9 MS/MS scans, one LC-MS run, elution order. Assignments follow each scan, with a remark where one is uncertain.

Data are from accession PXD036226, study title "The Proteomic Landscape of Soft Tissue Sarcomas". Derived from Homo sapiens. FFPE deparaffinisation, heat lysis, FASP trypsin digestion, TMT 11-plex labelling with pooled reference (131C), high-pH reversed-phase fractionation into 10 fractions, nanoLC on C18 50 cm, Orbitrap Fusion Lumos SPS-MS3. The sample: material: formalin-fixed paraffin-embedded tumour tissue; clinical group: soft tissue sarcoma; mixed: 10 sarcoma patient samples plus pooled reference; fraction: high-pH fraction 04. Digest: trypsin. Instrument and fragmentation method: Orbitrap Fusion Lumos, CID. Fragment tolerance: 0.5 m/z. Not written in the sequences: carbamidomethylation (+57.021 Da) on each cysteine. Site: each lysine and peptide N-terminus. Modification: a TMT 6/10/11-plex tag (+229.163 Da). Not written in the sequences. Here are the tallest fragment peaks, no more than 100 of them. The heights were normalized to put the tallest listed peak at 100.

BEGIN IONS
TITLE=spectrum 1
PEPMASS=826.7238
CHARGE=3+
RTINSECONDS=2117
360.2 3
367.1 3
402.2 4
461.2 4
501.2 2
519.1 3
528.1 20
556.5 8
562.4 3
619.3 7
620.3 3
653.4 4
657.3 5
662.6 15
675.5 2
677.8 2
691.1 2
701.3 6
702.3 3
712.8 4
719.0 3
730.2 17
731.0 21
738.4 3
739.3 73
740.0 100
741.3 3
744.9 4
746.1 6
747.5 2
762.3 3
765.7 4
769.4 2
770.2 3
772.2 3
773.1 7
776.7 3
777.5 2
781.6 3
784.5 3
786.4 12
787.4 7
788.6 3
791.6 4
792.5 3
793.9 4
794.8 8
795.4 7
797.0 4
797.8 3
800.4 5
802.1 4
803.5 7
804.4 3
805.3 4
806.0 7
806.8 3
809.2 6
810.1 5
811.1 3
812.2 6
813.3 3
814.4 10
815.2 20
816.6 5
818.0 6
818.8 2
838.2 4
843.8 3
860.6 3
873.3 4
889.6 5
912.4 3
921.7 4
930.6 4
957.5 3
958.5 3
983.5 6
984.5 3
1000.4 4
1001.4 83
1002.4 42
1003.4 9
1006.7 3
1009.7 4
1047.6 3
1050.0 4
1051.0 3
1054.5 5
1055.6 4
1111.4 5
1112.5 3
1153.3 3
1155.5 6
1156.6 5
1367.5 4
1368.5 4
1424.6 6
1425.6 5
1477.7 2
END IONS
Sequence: GDP[+15.9949]GEDGQPGPDGPP[+15.9949]GPAGTTGQR (favoured, 65%) / GDP[+15.9949]GEDGQPGPDGPPGP[+15.9949]AGTTGQR (outside chance, 5%)
Too few site-determining ions to place the modification firmly.
Peaks accounted for, taking the likeliest candidate:
- y(3), 360.2
- y(4), 461.2
- y(5), 562.4
- y(6), 619.3
- y(10), 957.5
- y(11), 1054.5
- y(11)^2, 528.1
- y(12), 1111.4
- y(14)^2, 662.6
- y(16), 1477.7
- y(16)^2, 739.3
- b(2), 402.2
- b(5), 701.3
- b(7), 873.3
- b(8), 1001.4
- b(10), 1155.5
- b(12), 1367.5
- b(13), 1424.6
- y(16)-18^2, 730.2
- y(17)-18^2 or y(17)-17^2, 794.8
- y(6) isotope, 620.3
- b(5) isotope, 702.3
- b(8) isotope, 1002.4
- y(11) isotope, 1055.6
- y(12) isotope, 1112.5
- b(10) isotope, 1156.6
- b(12) isotope, 1368.5
- b(13) isotope, 1425.6

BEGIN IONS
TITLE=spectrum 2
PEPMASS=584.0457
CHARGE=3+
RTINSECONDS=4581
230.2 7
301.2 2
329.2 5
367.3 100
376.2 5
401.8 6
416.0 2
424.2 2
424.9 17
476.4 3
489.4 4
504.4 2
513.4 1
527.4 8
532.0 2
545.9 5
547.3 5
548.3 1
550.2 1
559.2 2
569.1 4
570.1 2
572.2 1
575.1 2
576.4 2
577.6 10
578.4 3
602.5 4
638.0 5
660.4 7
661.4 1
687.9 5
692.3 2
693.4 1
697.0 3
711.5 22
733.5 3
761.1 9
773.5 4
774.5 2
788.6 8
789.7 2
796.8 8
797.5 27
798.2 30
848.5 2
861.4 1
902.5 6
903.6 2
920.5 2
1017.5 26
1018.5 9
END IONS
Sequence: VFAILEN[+0.9840]KK (secure, 99%)
Modified residues: deamidation on N7 | Formula: C74[13C]12H143N14[15N]3O20 | Bonds covered: 8 of 8 | Source protein: Tenascin (TNC, P24821) | Location: 692-700
Peaks accounted for:
- y(1), 376.2
- y(2), 733.5
- y(2)^2, 367.3
- y(3), 848.5
- y(3)^2, 424.9
- y(4)^2, 489.4
- y(5)^2, 545.9
- y(6)^2, 602.5
- y(7)^2, 638.0
- y(8)^2, 711.5
- b(1), 329.2
- b(2), 476.4
- b(3), 547.3
- b(4), 660.4
- b(5), 773.5
- b(6), 902.5
- b(7), 1017.5
- b(8)^2, 687.9
- a(1), 301.2
- b(3) isotope, 548.3
- b(4) isotope, 661.4
- b(5) isotope, 774.5
- b(6) isotope, 903.6
- b(7) isotope, 1018.5

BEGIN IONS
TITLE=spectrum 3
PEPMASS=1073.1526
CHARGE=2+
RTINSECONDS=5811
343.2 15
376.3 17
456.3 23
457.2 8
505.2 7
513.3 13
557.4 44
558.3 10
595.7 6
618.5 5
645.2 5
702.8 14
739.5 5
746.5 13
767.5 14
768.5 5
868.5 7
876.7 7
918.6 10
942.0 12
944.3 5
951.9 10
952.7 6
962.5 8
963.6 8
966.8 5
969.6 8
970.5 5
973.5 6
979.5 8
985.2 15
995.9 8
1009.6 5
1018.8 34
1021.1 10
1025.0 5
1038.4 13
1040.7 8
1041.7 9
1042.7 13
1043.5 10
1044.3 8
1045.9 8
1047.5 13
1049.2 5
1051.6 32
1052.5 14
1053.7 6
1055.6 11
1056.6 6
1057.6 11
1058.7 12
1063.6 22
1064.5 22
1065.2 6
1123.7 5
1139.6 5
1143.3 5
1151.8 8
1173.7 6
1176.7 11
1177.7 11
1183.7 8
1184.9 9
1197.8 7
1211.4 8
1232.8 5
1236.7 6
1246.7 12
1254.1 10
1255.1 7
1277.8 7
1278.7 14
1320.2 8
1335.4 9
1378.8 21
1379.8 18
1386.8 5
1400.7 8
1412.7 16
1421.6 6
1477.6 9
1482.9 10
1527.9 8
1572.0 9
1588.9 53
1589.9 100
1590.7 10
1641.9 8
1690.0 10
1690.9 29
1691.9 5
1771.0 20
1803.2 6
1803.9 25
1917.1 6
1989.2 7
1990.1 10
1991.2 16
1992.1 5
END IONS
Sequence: LLTPITTLTSEQIQ[+0.9840]K (probable, 95%)
Modified residues: deamidation on Q14 | Formula: C91[13C]8H171N19[15N]2O30 | Bonds covered: 12 of 14 | Source protein: Collagen alpha-3(VI) chain (COL6A3, P12111) | Location: 1404-1418
Peaks accounted for:
- y(1), 376.3
- y(2), 505.2
- y(3), 618.5
- y(4), 746.5
- y(6), 962.5
- y(7), 1063.6
- y(8), 1176.7
- y(9), 1277.8
- y(10), 1378.8
- y(12), 1588.9
- y(13), 1690.0
- y(14), 1803.2
- b(1), 343.2
- b(2), 456.3
- b(3), 557.4
- b(5), 767.5
- b(6), 868.5
- b(7), 969.6
- b(9), 1183.7
- b(12), 1527.9
- a(5), 739.5
- b(2) isotope, 457.2
- b(3) isotope, 558.3
- b(5) isotope, 768.5
- b(7) isotope, 970.5
- y(10) isotope, 1379.8

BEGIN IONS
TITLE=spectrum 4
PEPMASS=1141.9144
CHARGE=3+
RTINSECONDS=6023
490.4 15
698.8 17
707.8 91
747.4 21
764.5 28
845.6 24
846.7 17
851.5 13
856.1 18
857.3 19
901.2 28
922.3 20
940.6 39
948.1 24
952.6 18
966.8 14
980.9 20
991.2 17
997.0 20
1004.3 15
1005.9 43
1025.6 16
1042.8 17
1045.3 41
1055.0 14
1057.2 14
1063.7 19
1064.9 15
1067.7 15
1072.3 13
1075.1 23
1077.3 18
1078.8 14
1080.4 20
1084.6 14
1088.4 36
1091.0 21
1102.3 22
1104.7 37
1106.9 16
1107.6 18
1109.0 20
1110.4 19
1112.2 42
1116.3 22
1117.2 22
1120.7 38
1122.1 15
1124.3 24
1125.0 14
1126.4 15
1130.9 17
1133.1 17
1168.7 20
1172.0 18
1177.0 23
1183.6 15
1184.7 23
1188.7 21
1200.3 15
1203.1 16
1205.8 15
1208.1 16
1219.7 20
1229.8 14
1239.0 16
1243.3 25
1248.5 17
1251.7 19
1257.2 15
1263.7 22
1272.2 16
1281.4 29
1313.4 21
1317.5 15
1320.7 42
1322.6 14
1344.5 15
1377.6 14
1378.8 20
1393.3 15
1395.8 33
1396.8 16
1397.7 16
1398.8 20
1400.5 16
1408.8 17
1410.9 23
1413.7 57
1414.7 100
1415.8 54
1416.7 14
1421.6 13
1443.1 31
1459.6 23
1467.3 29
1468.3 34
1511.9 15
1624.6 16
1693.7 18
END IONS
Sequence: VEMGTSSQNDVDMSWIPQETLNQINK selected as M+1 (probable, 85%)
Modified residues: only the fixed ones | Formula: C140[13C]8H238N36[15N]2O50S2 | Bonds covered: 10 of 25 | Source protein: Translocon-associated protein subunit alpha (SSR1, P43307) | Location: 241-266
Peaks accounted for:
- y(2), 490.4
- y(5), 845.6
- y(8), 1188.7
- y(10), 1413.7
- y(10)^2, 707.8
- y(17)^2, 1130.9
- y(19)^2, 1251.7
- b(5), 747.4
- b(11), 1377.6
- b(14)^2, 856.1
- b(16)^2, 1005.9
- b(23)^2, 1410.9
- b(24)^2, 1467.3
- y(6)-18, 940.6
- b(17)-18^2, 1045.3

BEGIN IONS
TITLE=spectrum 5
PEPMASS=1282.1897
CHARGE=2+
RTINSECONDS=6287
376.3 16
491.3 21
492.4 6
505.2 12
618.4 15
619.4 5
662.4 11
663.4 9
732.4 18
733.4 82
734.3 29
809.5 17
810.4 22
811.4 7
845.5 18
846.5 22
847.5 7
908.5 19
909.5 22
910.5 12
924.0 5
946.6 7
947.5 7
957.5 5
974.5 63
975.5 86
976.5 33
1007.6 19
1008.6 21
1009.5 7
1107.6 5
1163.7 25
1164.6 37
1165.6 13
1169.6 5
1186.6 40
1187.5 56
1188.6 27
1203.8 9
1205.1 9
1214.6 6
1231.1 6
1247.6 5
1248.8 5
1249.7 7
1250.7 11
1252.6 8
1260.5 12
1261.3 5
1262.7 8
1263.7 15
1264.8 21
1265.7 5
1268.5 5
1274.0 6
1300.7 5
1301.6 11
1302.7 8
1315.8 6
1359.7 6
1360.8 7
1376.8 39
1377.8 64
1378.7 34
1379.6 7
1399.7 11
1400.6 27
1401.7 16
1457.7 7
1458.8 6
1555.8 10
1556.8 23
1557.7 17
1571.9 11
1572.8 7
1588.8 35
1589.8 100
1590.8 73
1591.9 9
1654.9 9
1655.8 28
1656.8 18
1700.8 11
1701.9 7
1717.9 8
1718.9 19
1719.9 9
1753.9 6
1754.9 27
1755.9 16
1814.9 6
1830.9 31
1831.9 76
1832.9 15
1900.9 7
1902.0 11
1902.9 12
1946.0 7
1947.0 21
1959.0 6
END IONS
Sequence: GMSLNLEPDN[+0.9840]VGVVVFGNDK (uncertain, 60%) / GMSLNLEPDNVGVVVFGN[+0.9840]DK (outside chance, 15%)
Too few site-determining ions to place the modification firmly.
Peaks accounted for, taking the likeliest candidate:
- y(1), 376.3
- y(2), 491.3
- y(4), 662.4
- y(5), 809.5
- y(6), 908.5
- y(7), 1007.6
- y(9), 1163.7
- y(10), 1262.7
- y(11), 1377.8
- y(13), 1589.8
- y(14), 1718.9
- y(15), 1831.9
- y(16), 1946.0
- b(3), 505.2
- b(4), 618.4
- b(5), 732.4
- b(6), 845.5
- b(7), 974.5
- b(9), 1186.6
- b(10), 1301.6
- b(11), 1400.6
- b(12), 1457.7
- b(13), 1556.8
- b(14), 1655.8
- b(15), 1754.9
- b(16), 1902.0
- b(17), 1959.0
- y(11)-18, 1359.7
- y(11)-17, 1360.8
- y(13)-18, 1571.9
- y(14)-18, 1700.8
- y(15)-17, 1814.9
- b(7)-17, 957.5
- b(9)-17, 1169.6
- a(7), 946.6
- y(2) isotope, 492.4
- b(4) isotope, 619.4
- b(10) isotope, 1302.7
- y(11) isotope, 1378.7
- b(11) isotope, 1401.7
- b(12) isotope, 1458.8
- b(13) isotope, 1557.7
- y(13) isotope, 1590.8
- b(14) isotope, 1656.8
- y(14) isotope, 1719.9
- b(15) isotope, 1755.9
- y(15) isotope, 1832.9
- b(16) isotope, 1902.9

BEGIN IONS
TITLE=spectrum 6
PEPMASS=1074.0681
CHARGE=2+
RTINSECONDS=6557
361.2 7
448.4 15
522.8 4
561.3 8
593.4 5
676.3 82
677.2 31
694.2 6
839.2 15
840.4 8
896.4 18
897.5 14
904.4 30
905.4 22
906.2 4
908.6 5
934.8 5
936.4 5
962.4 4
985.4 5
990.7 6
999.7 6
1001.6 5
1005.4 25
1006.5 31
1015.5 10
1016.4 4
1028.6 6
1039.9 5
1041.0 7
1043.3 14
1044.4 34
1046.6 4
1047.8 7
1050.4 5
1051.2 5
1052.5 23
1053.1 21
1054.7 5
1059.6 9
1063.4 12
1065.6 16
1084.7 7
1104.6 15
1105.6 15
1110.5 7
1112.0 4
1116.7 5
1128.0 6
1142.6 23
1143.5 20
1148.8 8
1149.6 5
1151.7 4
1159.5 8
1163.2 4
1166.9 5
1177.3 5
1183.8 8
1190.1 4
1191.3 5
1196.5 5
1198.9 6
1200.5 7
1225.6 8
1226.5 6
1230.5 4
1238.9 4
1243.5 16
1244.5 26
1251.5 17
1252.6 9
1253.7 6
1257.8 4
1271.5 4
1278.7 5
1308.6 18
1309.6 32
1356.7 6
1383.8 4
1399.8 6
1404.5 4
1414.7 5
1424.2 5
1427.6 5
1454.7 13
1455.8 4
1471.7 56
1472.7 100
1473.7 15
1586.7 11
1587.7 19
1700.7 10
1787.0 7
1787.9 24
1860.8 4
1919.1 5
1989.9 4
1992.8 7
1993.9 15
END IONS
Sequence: MSLDYGFVTPLTSMSIR (secure, 99%)
Modified residues: only the fixed ones | Formula: C93[13C]4H156N21[15N]O28S2 | Bonds covered: 9 of 16 | Source protein: Inter-alpha-trypsin inhibitor heavy chain H1 (ITIH1, P19827) | Location: 596-612
Peaks accounted for:
- y(6), 694.2
- y(8), 904.4
- y(9), 1005.4
- y(10), 1104.6
- y(12), 1308.6
- y(13), 1471.7
- y(14), 1586.7
- y(16), 1787.0
- b(1), 361.2
- b(3), 561.3
- b(4), 676.3
- b(5), 839.2
- b(6), 896.4
- b(8), 1142.6
- b(9), 1243.5
- y(13)-17, 1454.7
- b(9)-18, 1225.6
- a(7), 1015.5
- b(4) isotope, 677.2
- b(5) isotope, 840.4
- y(8) isotope, 905.4
- b(8) isotope, 1143.5
- y(13)-17 isotope, 1455.8

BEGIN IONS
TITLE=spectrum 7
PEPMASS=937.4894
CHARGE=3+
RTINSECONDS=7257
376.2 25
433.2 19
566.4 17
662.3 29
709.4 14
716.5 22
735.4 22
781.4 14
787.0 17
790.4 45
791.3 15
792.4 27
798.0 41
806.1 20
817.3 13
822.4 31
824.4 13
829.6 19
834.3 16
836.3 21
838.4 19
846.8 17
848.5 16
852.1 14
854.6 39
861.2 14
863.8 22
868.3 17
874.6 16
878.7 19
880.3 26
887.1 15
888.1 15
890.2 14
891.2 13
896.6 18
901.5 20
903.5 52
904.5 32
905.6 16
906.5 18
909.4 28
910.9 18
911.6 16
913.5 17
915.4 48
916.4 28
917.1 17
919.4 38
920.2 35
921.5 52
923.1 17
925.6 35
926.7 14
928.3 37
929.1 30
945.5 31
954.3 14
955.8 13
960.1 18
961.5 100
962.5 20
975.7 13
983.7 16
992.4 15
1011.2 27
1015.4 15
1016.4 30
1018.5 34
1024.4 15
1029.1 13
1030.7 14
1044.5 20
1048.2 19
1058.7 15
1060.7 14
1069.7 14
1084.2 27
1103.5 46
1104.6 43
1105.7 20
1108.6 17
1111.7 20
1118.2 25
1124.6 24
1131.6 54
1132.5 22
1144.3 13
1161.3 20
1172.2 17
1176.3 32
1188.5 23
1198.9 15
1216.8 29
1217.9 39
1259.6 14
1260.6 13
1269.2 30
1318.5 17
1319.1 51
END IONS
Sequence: N[+0.9840]DFQLIGIQDGYLSLLQDSGEVR (favoured, 80%) / NDFQ[+0.9840]LIGIQDGYLSLLQDSGEVR (outside chance, 15%)
Too few site-determining ions to place the modification firmly.
Source protein: Eukaryotic translation initiation factor 5A-1 (EIF5A, P63241) | Location: 87-109
Peaks accounted for, taking the likeliest candidate:
- y(6), 662.3
- y(7), 790.4
- y(8), 903.5
- y(9), 1016.4
- y(10), 1103.5
- y(17)^2, 925.6
- b(4), 735.4
- b(5), 848.5
- b(6), 961.5
- b(7), 1018.5
- b(8), 1131.6
- b(9), 1259.6
- b(11)^2, 716.5
- b(12)^2, 798.0
- b(13)^2, 854.6
- b(16)^2, 1011.2
- b(21)^2, 1269.2
- b(22)^2, 1319.1
- b(15)-18^2, 945.5
- y(21)^2 or b(19)^2, 1176.3
- y(7) isotope, 791.3
- y(8) isotope, 904.5
- b(6) isotope, 962.5
- b(9) isotope, 1260.6

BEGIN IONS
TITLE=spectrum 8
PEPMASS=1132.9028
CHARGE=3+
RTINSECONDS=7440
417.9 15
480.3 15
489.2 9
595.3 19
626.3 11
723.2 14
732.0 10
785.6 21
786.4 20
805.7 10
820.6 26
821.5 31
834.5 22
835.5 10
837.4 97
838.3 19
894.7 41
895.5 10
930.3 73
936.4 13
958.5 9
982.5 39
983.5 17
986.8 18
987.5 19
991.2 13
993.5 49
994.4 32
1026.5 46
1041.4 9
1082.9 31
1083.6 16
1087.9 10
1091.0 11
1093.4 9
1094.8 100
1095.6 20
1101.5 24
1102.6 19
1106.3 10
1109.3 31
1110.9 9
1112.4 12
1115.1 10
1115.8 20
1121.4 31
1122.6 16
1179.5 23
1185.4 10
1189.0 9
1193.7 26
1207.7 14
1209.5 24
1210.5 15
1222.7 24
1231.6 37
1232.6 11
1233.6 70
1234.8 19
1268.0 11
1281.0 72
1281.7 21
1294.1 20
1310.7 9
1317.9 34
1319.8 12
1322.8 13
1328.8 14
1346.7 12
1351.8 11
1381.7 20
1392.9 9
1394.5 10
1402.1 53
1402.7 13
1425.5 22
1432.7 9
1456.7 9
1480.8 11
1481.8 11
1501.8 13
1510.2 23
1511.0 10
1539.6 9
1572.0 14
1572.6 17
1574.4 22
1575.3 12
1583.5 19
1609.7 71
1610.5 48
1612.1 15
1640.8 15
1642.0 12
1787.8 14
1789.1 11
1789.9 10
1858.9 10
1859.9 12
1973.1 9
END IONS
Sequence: GPLECPVFPTELAFALDTSEGVNQDTFGR (secure, 99%)
Modified residues: only the fixed ones | Formula: C148[13C]4H231N36[15N]O49S | Bonds covered: 17 of 28 | Source protein: Collagen alpha-3(VI) chain (COL6A3, P12111) | Location: 2392-2420
Peaks accounted for:
- y(4), 480.3
- y(5), 595.3
- y(7), 837.4
- y(8), 936.4
- y(9), 993.5
- y(10), 1122.6
- y(11), 1209.5
- y(12), 1310.7
- y(13), 1425.5
- y(15), 1609.7
- b(4), 626.3
- b(7), 982.5
- b(11), 1456.7
- b(13), 1640.8
- b(14), 1787.8
- b(14)^2, 894.7
- b(15)^2, 930.3
- b(16)^2, 986.8
- b(18)^2, 1094.8
- b(21)^2, 1231.6
- b(22)^2, 1281.0
- b(24)^2, 1402.1
- b(27)^2, 1583.5
- b(28)^2, 1612.1
- y(19)-18^2, 1026.5
- b(20)-18^2, 1193.7
- b(23)-18^2, 1328.8
- b(24)-18^2, 1392.9
- b(27)-18^2, 1574.4
- y(7) isotope, 838.3
- b(7) isotope, 983.5
- y(9) isotope, 994.4
- y(11) isotope, 1210.5
- b(13) isotope, 1642.0

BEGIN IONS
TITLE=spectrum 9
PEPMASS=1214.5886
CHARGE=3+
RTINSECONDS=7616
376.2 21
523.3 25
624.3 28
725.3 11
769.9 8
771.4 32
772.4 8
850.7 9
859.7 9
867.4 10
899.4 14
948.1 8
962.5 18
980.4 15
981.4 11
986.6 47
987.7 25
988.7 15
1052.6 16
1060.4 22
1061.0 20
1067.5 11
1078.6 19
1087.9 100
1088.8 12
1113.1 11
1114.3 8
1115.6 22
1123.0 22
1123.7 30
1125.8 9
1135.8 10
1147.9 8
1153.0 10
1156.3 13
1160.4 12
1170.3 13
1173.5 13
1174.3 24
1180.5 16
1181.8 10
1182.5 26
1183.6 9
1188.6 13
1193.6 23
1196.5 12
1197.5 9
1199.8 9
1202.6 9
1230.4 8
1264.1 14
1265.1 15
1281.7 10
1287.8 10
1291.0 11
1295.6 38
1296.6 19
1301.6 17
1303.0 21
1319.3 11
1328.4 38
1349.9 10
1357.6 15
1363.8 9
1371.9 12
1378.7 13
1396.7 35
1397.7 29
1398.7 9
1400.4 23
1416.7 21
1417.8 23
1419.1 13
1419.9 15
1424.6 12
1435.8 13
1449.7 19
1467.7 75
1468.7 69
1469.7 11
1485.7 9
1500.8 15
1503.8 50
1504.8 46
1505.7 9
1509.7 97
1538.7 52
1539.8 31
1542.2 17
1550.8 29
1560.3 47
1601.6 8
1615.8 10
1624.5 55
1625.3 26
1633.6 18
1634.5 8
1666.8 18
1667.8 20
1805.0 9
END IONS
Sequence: DEYDDLSDLTAAQ[+0.9840]QETLSDWESQFTFK (outside chance, 35%) / DEYDDLSDLTAAQQ[+0.9840]ETLSDWESQFTFK (outside chance, 30%) / DEYDDLSDLTAAQQETLSDWESQFTFK selected as M+1 (outside chance, 25%)
Source protein: Membrane-associated progesterone receptor component 1 (PGRMC1, O00264) | Location: 137-163
Peaks accounted for, taking the likeliest candidate:
- y(1), 376.2
- y(2), 523.3
- y(3), 624.3
- y(4), 771.4
- y(5), 899.4
- y(6), 986.6
- y(7), 1115.6
- y(8), 1301.6
- y(9), 1416.7
- y(10), 1503.8
- y(15)^2, 1052.6
- y(16)^2, 1087.9
- y(17)^2, 1123.7
- y(18)^2, 1174.3
- b(5), 867.4
- b(6), 980.4
- b(7), 1067.5
- b(8), 1182.5
- b(9), 1295.6
- b(10), 1396.7
- b(11), 1467.7
- b(12), 1538.7
- b(20)^2, 1264.1
- b(21)^2, 1328.4
- b(24)^2, 1509.7
- b(25)^2, 1560.3
- b(6)-18, 962.5
- b(17)-18^2, 1061.0
- b(24)-18^2, 1500.8
- y(4) isotope, 772.4
- b(6) isotope, 981.4
- y(6) isotope, 987.7
- b(8) isotope, 1183.6
- b(9) isotope, 1296.6
- b(10) isotope, 1397.7
- b(11) isotope, 1468.7
- y(10) isotope, 1504.8
- b(12) isotope, 1539.8